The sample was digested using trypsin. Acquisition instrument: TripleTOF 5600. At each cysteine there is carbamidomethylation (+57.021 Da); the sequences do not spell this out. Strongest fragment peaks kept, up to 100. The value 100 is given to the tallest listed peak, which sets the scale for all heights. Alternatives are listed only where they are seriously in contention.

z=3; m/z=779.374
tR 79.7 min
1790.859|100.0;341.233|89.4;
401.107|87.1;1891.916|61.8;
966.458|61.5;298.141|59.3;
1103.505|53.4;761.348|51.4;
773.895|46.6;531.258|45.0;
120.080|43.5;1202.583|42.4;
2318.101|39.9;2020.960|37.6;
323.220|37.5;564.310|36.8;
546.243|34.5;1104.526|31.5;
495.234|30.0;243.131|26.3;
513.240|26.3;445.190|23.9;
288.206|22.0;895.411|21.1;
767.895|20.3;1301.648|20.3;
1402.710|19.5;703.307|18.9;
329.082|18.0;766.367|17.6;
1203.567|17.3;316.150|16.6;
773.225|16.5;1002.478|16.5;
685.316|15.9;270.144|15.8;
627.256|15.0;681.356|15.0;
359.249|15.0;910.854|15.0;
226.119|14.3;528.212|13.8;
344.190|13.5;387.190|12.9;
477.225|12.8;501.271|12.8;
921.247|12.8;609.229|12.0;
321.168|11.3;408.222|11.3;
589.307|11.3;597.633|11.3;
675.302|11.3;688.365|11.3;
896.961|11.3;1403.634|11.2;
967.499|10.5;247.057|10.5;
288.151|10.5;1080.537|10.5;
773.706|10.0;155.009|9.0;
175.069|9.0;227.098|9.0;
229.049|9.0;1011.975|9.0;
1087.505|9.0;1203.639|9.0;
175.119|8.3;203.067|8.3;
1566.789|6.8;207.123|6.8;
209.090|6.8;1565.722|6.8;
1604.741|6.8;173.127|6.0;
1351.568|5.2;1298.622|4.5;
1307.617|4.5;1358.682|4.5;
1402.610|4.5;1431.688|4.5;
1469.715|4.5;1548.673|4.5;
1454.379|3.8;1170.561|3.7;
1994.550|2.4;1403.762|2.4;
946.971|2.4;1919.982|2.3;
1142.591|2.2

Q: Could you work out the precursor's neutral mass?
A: 2335.100 Da, which is the difference m/z − 1.00728 multiplied by 3.

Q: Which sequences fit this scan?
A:
1. DSLETPQYTVVHAESDFEIR, secure, 99%

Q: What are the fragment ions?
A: [(175.119, "y1"), (288.206, "y2"), (564.310, "y4"), (766.367, "y6"), (895.411, "y7"), (966.458, "y8"), (1103.505, "y9"), (1202.583, "y10"), (1301.648, "y11"), (1402.710, "y12"), (1790.859, "y15"), (1891.916, "y16"), (2020.960, "y17"), (203.067, "b2"), (316.150, "b3"), (445.190, "b4"), (546.243, "b5"), (1002.478, "y17-NH3++"), (298.141, "b3-H2O"), (175.069, "a2"), (288.151, "a3"), (773.706, "prec-NH3+++"), (226.119, "int(PQ)"), (688.365, "int(PQYTVV)"), (120.080, "F immonium")]